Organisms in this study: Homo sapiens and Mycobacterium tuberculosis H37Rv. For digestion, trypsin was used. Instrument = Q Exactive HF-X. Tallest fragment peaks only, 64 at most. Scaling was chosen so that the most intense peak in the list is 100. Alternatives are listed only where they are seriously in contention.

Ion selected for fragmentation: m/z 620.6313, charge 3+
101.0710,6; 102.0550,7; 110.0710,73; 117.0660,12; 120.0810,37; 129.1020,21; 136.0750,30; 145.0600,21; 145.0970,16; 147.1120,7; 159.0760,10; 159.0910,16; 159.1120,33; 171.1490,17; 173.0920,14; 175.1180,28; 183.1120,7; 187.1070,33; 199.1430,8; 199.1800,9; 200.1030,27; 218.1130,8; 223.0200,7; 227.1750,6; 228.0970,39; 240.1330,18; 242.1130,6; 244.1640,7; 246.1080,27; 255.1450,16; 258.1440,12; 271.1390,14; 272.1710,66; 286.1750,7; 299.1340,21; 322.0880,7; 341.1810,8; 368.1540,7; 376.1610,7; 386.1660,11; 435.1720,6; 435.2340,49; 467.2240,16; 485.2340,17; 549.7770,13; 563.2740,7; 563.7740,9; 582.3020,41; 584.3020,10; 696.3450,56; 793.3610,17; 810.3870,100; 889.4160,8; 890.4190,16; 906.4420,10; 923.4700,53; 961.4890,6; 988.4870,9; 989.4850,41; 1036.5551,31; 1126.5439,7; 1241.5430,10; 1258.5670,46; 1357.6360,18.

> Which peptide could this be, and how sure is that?
SGTASVVC(cys)LLNNFYPR (highly likely, 90%)

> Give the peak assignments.
a_2 at 117.0660 | F immonium at 120.0810 | Y immonium at 136.0750 | b_2 at 145.0600 | internal-TA-CO at 145.0970 | internal-GT at 159.0760 | internal-SV-CO at 159.1120 | internal-VV-CO at 171.1490 | internal-TA at 173.0920 | y_1 at 175.1180 | internal-SV at 187.1070 | internal-VV at 199.1430 | internal-LL-CO at 199.1800 | a_3 at 218.1130 | internal-LL at 227.1750 | b_3-H2O at 228.0970 | internal-ASV-H2O at 240.1330 | b_3 at 246.1080 | y_2-NH3 at 255.1450 | internal-ASV at 258.1440 | y_2 at 272.1710 | internal-SVV at 286.1750 | b_4-H2O at 299.1340 | internal-VC(cys) at 322.0880 | internal-NNF at 376.1610 | b_5-H2O at 386.1660 | internal-VC(cys)L at 435.1720 | y_3 at 435.2340 | b_6-H2O at 485.2340 | y_4 at 582.3020 | b_7-H2O at 584.3020 | y_5 at 696.3450 | y_6-NH3 at 793.3610 | y_6 at 810.3870 | y_7-NH3 at 906.4420 | y_7 at 923.4700 | y_8 at 1036.5551 | y_9-NH3 at 1241.5430 | y_9 at 1258.5670 | y_10 at 1357.6360

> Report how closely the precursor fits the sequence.
theoretical_mz=620.6308; error=+0.8 ppm.

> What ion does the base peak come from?
The peak at m/z 810.3870 is y_6: the last 6 residues (NNFYPR), charge 1+.

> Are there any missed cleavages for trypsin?
Count: 0.

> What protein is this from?
Immunoglobulin kappa constant (IGKC, P01834, Homo sapiens), residues 20 to 35; number of other genes with the same peptide: 1.